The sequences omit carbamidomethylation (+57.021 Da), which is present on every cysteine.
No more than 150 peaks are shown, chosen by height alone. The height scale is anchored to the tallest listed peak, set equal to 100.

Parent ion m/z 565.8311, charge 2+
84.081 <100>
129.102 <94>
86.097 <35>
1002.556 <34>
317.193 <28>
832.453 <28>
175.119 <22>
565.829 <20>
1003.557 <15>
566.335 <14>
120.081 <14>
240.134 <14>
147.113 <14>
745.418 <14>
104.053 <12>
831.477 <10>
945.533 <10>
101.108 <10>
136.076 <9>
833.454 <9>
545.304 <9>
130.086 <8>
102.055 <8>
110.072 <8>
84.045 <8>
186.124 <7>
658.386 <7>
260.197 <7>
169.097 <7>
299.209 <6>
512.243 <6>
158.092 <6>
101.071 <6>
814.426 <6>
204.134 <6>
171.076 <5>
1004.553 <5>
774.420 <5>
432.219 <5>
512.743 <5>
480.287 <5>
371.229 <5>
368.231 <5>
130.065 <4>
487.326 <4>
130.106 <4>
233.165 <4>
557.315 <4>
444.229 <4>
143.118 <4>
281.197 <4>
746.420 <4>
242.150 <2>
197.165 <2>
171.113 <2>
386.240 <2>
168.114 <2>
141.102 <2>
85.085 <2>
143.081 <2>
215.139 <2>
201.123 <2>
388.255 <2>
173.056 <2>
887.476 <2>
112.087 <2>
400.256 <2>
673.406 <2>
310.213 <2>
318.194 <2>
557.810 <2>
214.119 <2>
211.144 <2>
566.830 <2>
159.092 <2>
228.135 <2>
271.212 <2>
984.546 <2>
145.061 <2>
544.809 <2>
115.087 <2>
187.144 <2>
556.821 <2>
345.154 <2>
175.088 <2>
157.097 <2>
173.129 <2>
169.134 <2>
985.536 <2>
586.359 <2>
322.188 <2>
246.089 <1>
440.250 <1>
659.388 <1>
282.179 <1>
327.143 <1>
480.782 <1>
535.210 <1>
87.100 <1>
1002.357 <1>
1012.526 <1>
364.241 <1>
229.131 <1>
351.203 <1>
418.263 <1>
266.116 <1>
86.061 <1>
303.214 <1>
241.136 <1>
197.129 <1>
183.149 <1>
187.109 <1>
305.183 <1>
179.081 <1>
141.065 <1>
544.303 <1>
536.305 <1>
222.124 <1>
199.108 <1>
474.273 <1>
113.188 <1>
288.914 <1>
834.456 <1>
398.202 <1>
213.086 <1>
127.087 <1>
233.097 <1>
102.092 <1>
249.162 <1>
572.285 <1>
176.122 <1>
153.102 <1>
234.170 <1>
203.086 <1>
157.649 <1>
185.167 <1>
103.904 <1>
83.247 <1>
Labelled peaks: imm K-NH3 = 84.08, imm K-NH3 iso1 = 85.09, imm L/I = 86.10, imm L/I iso1 = 87.10, a1 = 101.11, imm R-NH3 = 112.09, y1-NH3 = 158.09, b2-H2O = 168.11, b2-NH3 = 169.10, y1 = 175.12, y1 iso1 = 176.12, b2 = 186.12, b5-H2O^2 = 228.14, y2-NH3 = 229.13, a3 = 271.21, b3-H2O = 281.20, b3-NH3 = 282.18, b3 = 299.21, y3 = 317.19, y3 iso1 = 318.19, b4-H2O = 368.23, b4 = 386.24, y4 = 432.22, y5 = 545.30, precursor-H2O^2 = 556.82, precursor-NH3^2 = 557.32, precursor^2 = 565.83, precursor^2 iso1 = 566.34, b6 = 586.36, y6 = 658.39, y6 iso1 = 659.39, y7 = 745.42, y7 iso1 = 746.42, y8 = 832.45, y8 iso1 = 833.45, y8 iso2 = 834.46, y9 = 945.53, y10-H2O = 984.55, y10-NH3 = 985.54, y10 = 1002.56, y10 iso1 = 1003.56, y10 iso2 = 1004.55
Peptide call: KGLSSILDAAR
Assignment confidence: 99%
Molecular formula: C48H87N15O16 | Calculated monoisotopic mass: 1129.6455 Da | Error: +1.9 ppm | Intensity explained: 53% | Backbone bonds with an ion: 9 of 10 | Protein match: Rho guanine nucleotide exchange factor 1 (ARHGEF1, Q92888) | Residues: 263-273

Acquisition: Derived from Homo sapiens. Conditions of this sample: material: lung tissue; clinical group: lung squamous cell carcinoma tumor; method: label-free LC-MS/MS, Q Exactive, basic reversed-phase fractionation; fraction: bRPLC fraction 01. Digestion enzyme: trypsin. Method used for fragmentation: HCD.